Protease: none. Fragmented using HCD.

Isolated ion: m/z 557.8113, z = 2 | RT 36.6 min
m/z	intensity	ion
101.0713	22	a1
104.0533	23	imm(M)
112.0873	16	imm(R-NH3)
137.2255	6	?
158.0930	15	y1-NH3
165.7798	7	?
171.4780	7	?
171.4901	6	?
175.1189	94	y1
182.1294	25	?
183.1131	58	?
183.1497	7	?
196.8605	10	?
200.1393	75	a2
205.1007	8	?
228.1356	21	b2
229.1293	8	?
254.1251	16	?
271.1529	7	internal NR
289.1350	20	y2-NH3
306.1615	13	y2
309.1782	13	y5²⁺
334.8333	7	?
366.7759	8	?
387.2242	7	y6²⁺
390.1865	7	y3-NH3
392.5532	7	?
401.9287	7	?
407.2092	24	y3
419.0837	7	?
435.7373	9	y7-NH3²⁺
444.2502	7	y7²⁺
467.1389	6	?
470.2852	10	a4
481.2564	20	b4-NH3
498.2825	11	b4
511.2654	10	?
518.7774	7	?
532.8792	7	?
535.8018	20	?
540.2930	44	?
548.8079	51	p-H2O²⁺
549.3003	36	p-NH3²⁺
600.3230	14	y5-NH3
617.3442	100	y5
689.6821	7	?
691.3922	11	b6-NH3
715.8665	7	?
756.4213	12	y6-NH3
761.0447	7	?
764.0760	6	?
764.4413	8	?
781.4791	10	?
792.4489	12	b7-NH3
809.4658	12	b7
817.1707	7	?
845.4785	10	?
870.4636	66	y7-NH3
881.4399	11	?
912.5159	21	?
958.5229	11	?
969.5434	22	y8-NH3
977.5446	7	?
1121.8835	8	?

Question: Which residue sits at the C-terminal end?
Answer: That is arginine (R).

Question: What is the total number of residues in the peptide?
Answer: 9 residues.

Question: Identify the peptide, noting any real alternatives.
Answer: QVNRPLTMR (near certain, 99%)

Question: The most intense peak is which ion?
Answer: The peak at m/z 617.3442 belongs to y5, i.e. the last 5 residues (PLTMR), charge 1+.

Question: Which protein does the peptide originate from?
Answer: Erythroid transcription factor (GATA1, P15976), residues 290 to 298.

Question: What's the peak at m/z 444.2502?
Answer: The signal at m/z 444.2502 is annotated y7²⁺: the last 7 residues (NRPLTMR), charge 2+.